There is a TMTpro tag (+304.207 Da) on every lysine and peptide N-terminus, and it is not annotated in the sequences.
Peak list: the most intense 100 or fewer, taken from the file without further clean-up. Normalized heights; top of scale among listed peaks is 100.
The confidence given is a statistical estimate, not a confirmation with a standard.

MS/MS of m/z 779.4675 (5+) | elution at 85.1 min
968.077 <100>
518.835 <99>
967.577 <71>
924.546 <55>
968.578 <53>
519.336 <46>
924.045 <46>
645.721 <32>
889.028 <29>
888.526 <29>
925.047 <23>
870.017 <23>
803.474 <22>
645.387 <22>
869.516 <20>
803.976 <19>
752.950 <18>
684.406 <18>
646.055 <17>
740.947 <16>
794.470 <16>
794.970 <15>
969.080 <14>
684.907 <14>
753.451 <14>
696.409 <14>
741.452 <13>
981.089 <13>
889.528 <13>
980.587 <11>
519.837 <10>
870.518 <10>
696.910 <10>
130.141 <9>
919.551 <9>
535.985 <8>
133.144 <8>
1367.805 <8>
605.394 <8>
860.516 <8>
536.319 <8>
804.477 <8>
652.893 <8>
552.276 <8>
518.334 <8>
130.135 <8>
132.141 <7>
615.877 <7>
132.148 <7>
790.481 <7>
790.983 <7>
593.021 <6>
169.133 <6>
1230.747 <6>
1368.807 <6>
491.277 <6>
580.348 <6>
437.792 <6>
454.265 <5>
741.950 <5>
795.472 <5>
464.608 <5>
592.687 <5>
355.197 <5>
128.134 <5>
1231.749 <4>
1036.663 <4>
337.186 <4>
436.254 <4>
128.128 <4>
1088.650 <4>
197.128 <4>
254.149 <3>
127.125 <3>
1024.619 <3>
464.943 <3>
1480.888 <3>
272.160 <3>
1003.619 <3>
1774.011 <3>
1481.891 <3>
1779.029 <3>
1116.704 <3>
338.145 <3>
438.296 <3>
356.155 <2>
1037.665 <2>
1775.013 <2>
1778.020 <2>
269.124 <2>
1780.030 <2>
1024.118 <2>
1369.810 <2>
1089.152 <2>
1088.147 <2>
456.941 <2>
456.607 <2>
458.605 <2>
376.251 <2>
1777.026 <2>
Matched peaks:
605.394  y3 +PGK
437.792  y5²⁺ +LR
1003.619  y6 +E
1116.704  y7 +I
1230.747  y8 +N
615.877  y8²⁺
1367.805  y9 +H
684.406  y9²⁺
456.607  y9³⁺
1480.888  y10 +I
740.947  y10²⁺
790.481  y11²⁺ +V
869.516  y13²⁺ +GT
967.577  y15²⁺ +PV
645.387  y15³⁺
1024.118  y16²⁺ +I
1088.147  y18²⁺ +GA
376.251  b1 +A
491.277  b2 +D
1036.663  b4 +IK
518.835  b4²⁺
652.893  b7²⁺ +PGN
696.409  b8²⁺ +S
752.950  b9²⁺ +L
803.474  b10²⁺ +T
888.526  b12²⁺ +LG
924.045  b13²⁺ +A
980.587  b14²⁺ +I
860.516  y13-H2O²⁺
794.470  b10-H2O²⁺
169.133  int(PV-CO)
197.128  int(PV)
254.149  int(PVG)
269.124  int(PGN)
272.160  int(TLG)
355.197  int(PVGT)
356.155  int(PGNS)
454.265  int(PVGTV)
127.125  reporter ion
128.128  reporter ion
128.134  reporter ion
130.135  reporter ion
130.141  reporter ion
132.141  reporter ion
132.148  reporter ion
133.144  reporter ion
438.296  y5²⁺ iso1
456.941  y9³⁺ iso1
519.336  b4²⁺ iso1
519.837  b4²⁺ iso2
645.721  y15³⁺ iso1
646.055  y15³⁺ iso2
684.907  y9²⁺ iso1
696.910  b8²⁺ iso1
741.452  y10²⁺ iso1
741.950  y10²⁺ iso2
753.451  b9²⁺ iso1
790.983  y11²⁺ iso1
794.970  b10-H2O²⁺ iso1
795.472  b10-H2O²⁺ iso2
803.976  b10²⁺ iso1
804.477  b10²⁺ iso2
870.017  y13²⁺ iso1
870.518  y13²⁺ iso2
889.028  b12²⁺ iso1
889.528  b12²⁺ iso2
924.546  b13²⁺ iso1
925.047  b13²⁺ iso2
968.077  y15²⁺ iso1
968.578  y15²⁺ iso2
969.080  y15²⁺ iso3
981.089  b14²⁺ iso1
1024.619  y16²⁺ iso1
1037.665  b4 iso1
1088.650  y18²⁺ iso1
1089.152  y18²⁺ iso2
1231.749  y8 iso1
1368.807  y9 iso1
1369.810  y9 iso2
1481.891  y10 iso1
Best match: ADIKPGNSLTLGAIPVGTVIHNIELRPGK, 99%
Molecular formula: C157[13C]21H301N41[15N]6O48; Theoretical neutral mass: 3892.3084 Da; Error: -1.9 ppm; Matched intensity: 92%; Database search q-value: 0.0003; Protein: Large ribosomal subunit protein uL2 (rplB, Q6MJ17); Location: 122-150; Taxon: Bdellovibrio bacteriovorus; Precursor neutral mass: 3892.301 Da; Stretches of unproven order: I3-K4, P5-N7, P15-V16, G17-T18, L25-R26, P27-K29

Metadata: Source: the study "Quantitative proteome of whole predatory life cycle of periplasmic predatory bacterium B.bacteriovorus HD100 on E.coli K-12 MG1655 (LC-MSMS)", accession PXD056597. The sample originates from Bdellovibrio bacteriovorus HD100. Experimental condition: strain: HD100 and K-12 MG1655; material: cell pellet; genotype: wild type; medium: Ca/HEPES buffer. Protease: trypsin. Instrument for these spectra: Orbitrap Fusion Lumos.